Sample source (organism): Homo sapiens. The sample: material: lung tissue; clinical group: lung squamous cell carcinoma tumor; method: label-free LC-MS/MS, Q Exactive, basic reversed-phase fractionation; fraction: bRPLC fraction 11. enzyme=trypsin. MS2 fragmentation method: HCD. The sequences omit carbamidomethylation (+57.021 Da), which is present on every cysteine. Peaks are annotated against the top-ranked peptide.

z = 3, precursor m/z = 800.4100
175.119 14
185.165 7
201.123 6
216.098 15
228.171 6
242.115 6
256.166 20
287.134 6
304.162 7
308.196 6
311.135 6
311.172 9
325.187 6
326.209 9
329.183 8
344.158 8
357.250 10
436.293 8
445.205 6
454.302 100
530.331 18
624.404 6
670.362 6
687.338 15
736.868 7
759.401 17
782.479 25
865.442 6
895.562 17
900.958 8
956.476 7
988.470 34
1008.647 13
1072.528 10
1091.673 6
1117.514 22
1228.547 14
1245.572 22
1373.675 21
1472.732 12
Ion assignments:
175.119 y1 +R
304.162 y2 +E
530.331 y4 +LI
759.401 y6 +ND
988.470 y9 +GGD
1117.514 y10 +E
1245.572 y11 +Q
1373.675 y12 +K
687.338 y12²⁺
1472.732 y13 +V
736.868 y13²⁺
865.442 y16²⁺ +ASV
900.958 y17²⁺ +A
1072.528 y20²⁺ +SQQ
256.166 b2 +[+43.0058]-VL
287.134 y2-NH3
1228.547 y11-NH3
956.476 y18-NH3²⁺
325.187 b3-H2O
228.171 a2
201.123 internal LS
216.098 internal SQ
311.172 internal LSQ-H2O
329.183 internal LSQ
344.158 internal SQQ
Assignment: [+43.0058]-VLSQQAASVVKQEGGDNDLIER (confidence 99%)
Modifications: carbamylation on the N-terminus
Elemental formula: C99H167N31O38
Calculated mass: 2398.2088 Da
Error: -0.3 ppm
Matched intensity: 58%
Protein: Adenylosuccinate lyase (ADSL, P30566)
Species: Homo sapiens
Order not shown by the fragments: V1-L2, S3-Q5, A7-V9, G14-D16, N17-D18